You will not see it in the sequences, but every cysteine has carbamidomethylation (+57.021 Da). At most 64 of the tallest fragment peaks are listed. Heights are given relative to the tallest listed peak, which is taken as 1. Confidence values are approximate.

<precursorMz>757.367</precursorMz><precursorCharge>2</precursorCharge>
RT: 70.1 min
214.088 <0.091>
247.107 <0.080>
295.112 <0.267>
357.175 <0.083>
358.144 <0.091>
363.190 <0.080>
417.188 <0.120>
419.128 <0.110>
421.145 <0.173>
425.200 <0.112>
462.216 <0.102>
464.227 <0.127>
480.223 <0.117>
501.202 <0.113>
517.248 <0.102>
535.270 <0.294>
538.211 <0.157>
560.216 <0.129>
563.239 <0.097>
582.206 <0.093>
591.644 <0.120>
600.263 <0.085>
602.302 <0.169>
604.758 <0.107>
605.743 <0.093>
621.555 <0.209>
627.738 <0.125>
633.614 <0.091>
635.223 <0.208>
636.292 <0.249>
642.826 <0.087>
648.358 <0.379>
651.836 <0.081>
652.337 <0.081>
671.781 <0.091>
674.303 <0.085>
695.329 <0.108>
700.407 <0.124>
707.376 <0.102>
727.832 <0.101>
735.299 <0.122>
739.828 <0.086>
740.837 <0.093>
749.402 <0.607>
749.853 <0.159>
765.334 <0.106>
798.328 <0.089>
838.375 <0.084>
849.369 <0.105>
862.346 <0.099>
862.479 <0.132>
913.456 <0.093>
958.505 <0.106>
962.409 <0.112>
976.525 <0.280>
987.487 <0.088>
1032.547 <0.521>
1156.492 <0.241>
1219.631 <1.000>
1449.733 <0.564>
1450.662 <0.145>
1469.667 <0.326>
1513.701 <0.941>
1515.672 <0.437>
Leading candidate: FM[Oxidation]WGNLTLASTEK
Confidence in the match: 0.98
Alternative assignments: n/a
Backbone bonds with an ion: 7 of 12
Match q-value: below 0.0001
From protein: Next to BRCA1 gene 1 protein (NBR1, A6QQS9)
Order not shown by the fragments: F1-M2, W3-G4, S10-K13
Identified fragments:
214.088 <0.091> (?)
247.107 <0.080> (?)
295.112 <0.267> (b2)
357.175 <0.083> (?)
358.144 <0.091> (?)
363.190 <0.080> (?)
417.188 <0.120> (b3-CH4SO)
419.128 <0.110> (?)
421.145 <0.173> (?)
425.200 <0.112> (?)
462.216 <0.102> (?)
464.227 <0.127> (y4)
480.223 <0.117> (?)
501.202 <0.113> (?)
517.248 <0.102> (?)
535.270 <0.294> (y5)
538.211 <0.157> (b4)
560.216 <0.129> (?)
563.239 <0.097> (?)
582.206 <0.093> (?)
591.644 <0.120> (?)
600.263 <0.085> (?)
602.302 <0.169> (?)
604.758 <0.107> (?)
605.743 <0.093> (?)
621.555 <0.209> (?)
627.738 <0.125> (?)
633.614 <0.091> (?)
635.223 <0.208> (b5-NH3)
636.292 <0.249> (?)
642.826 <0.087> (?)
648.358 <0.379> (y6)
651.836 <0.081> (?)
652.337 <0.081> (?)
671.781 <0.091> (?)
674.303 <0.085> (?)
695.329 <0.108> (?)
700.407 <0.124> (?)
707.376 <0.102> (?)
727.832 <0.101> (?)
735.299 <0.122> (?)
739.828 <0.086> (?)
740.837 <0.093> (?)
749.402 <0.607> (y7)
749.853 <0.159> (?)
765.334 <0.106> (b6)
798.328 <0.089> (?)
838.375 <0.084> (?)
849.369 <0.105> (b7-NH3)
862.346 <0.099> (?)
862.479 <0.132> (y8)
913.456 <0.093> (?)
958.505 <0.106> (y9-H2O)
962.409 <0.112> (?)
976.525 <0.280> (y9)
987.487 <0.088> (?)
1032.547 <0.521> (?)
1156.492 <0.241> (?)
1219.631 <1.000> (y11)
1449.733 <0.564> (?)
1450.662 <0.145> (?)
1469.667 <0.326> (?)
1513.701 <0.941> (?)
1515.672 <0.437> (?)

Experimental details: The sample originates from Bos taurus. Proteins were subjected to digestion with trypsin. These spectra were measured on timsTOF Pro.